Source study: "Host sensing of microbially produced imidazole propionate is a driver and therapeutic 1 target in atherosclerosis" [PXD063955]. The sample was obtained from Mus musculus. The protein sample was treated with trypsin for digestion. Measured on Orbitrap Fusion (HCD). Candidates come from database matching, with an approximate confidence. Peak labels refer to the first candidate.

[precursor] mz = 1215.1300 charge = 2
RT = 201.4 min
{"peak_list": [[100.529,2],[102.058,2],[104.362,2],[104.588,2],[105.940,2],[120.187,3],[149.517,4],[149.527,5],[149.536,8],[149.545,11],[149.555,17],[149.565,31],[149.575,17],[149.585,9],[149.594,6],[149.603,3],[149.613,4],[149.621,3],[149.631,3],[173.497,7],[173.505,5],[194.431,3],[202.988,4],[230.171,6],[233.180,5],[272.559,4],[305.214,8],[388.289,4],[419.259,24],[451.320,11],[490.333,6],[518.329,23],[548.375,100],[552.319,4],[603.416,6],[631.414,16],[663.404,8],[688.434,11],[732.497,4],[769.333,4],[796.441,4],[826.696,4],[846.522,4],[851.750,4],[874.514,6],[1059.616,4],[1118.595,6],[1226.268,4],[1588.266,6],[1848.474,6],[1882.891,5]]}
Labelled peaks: 548.38 [y2] | 419.26 [b1] | 518.33 [b2] | 631.41 [b3] | 451.32 [y1] | 688.43 [b4] | 305.21 [whole tag] | 663.40 [y3] | 490.33 [a2] | 603.42 [a3] | 874.51 [b5] | 846.52 [a5]
Candidate: [TMTpro]-NVLGWQDANSTEFDPK[TMTpro] - 0.99
Chemical formula: C96[13C]14H167N23[15N]4O34; Theoretical neutral mass: 2428.2520 Da; Precursor error: -2.7 ppm; Explained intensity: 49%; Bonds covered: 8 of 15; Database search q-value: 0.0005; Neutral mass: 2428.245 Da; Stretches of unproven order: Q6-F13